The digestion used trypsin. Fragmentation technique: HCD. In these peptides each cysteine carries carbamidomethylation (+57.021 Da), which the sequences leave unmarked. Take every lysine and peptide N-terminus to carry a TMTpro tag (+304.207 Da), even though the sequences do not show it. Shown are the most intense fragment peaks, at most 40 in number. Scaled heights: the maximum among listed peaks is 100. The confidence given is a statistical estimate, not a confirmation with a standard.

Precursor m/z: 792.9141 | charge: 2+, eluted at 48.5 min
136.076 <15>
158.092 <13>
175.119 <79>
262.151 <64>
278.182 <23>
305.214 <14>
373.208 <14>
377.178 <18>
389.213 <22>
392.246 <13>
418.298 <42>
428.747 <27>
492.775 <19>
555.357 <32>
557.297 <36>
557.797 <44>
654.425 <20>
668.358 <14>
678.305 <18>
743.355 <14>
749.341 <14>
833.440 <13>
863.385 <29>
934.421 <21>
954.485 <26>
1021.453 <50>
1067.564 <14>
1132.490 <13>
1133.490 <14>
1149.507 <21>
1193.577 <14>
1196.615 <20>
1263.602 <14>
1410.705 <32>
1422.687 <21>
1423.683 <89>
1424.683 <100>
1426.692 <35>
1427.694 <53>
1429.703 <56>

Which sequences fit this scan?
1. SFENTAIEVDR 99%

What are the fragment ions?
y1-NH3 158.092
y1 175.119
whole tag 305.214
y3 389.213
b1 392.246
b3 668.358
b6 954.485
b7 1067.564
y10 1193.577
b8 1196.615
b10 1410.705

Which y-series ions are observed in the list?
y1, y3 and y10.

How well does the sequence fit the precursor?
theoretical_mz=792.9131; error=+1.3 ppm.

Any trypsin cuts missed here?
No missed sites.

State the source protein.
Sodium-dependent proline transporter (Slc6a7, Q6PGE7), residues 616 to 626.